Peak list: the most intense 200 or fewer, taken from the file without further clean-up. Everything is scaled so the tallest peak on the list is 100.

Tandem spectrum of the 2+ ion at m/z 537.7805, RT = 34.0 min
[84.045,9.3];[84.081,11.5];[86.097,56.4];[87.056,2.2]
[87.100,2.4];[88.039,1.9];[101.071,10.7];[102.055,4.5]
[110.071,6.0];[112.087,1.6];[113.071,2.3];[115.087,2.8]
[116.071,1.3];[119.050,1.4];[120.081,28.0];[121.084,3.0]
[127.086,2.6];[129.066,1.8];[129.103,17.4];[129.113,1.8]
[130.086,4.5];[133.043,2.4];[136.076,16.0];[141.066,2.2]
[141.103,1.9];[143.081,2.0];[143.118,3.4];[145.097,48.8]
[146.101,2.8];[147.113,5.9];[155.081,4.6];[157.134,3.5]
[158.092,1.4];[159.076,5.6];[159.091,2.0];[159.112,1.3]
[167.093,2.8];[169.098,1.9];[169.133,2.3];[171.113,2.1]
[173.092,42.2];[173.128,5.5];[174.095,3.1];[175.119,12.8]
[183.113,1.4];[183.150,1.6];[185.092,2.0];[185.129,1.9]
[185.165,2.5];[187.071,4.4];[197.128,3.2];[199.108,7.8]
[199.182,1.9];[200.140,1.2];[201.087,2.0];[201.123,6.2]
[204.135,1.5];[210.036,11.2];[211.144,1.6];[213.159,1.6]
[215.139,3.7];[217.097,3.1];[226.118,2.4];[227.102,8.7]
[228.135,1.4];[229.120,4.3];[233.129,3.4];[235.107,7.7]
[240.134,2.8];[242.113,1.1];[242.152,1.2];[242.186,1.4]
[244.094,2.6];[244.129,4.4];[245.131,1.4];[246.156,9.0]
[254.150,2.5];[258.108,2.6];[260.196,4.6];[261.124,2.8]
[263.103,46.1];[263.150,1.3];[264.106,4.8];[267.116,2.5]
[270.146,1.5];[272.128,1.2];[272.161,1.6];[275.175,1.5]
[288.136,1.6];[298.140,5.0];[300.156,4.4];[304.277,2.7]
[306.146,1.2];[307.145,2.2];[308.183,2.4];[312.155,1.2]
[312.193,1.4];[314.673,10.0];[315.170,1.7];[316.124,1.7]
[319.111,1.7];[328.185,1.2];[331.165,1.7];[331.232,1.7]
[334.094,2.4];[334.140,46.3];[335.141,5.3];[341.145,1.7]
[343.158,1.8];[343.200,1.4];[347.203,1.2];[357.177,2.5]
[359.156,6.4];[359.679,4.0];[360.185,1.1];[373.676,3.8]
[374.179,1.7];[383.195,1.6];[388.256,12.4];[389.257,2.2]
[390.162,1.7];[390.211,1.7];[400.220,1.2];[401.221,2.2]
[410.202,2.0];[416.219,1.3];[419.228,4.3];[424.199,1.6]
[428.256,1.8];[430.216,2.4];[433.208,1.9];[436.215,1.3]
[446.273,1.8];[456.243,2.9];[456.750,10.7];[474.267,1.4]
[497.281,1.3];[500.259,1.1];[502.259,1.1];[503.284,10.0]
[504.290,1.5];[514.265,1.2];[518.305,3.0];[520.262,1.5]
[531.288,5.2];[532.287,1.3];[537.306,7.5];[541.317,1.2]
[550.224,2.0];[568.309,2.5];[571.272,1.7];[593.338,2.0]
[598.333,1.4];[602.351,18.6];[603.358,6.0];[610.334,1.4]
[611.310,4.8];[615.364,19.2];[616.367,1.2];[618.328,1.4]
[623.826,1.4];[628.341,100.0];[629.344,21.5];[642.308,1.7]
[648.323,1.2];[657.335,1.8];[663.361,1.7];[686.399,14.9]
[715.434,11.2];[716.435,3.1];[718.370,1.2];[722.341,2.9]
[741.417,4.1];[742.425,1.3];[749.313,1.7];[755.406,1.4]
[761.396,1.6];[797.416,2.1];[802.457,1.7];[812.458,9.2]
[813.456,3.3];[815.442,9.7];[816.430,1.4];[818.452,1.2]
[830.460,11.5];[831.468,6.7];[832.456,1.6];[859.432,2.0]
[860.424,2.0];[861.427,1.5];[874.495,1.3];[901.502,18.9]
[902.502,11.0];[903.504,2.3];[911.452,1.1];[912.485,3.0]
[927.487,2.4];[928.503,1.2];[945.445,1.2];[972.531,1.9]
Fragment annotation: [(175.119, "y1"), (246.156, "y2"), (474.267, "y4"), (531.288, "y5"), (628.341, "y6"), (314.673, "y6 2+"), (812.458, "y8"), (927.487, "y9"), (263.103, "b2"), (334.140, "b3"), (158.092, "y1-NH3"), (514.265, "y5-NH3"), (610.334, "y6-H2O"), (611.310, "y6-NH3"), (235.107, "a2"), (306.146, "a3"), (254.150, "internal PGV"), (300.156, "internal DAL"), (357.177, "internal GVEA"), (383.195, "internal PGVE"), (84.045, "immonium E-H2O"), (86.097, "immonium L/I"), (88.039, "immonium D"), (102.055, "immonium E"), (112.087, "immonium R-NH3"), (120.081, "immonium F"), (129.113, "immonium R"), (87.100, "immonium L/I isotope"), (121.084, "immonium F isotope"), (264.106, "b2 isotope"), (335.141, "b3 isotope"), (532.287, "y5 isotope"), (629.344, "y6 isotope"), (813.456, "y8 isotope")]
Peptide call: FDALPGVEAR
Confidence: 99%
Other candidates: none found
Modified residues: none | Elemental formula: C48H75N13O15 | Calculated mass: 1073.5506 Da | Share of listed intensity explained: 39% | Cleavages seen: 8 of 9 | From protein: Putative heat shock protein 101 (TGGT1_257990, S7UZ38) | Order not fixed by the main ion series: V7-E8

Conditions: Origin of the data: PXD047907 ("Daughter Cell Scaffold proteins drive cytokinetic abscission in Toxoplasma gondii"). The sample is from Toxoplasma gondii GT1. Sample details: material: tachyzoites. Proteins were digested with trypsin. Instrument | Q Exactive.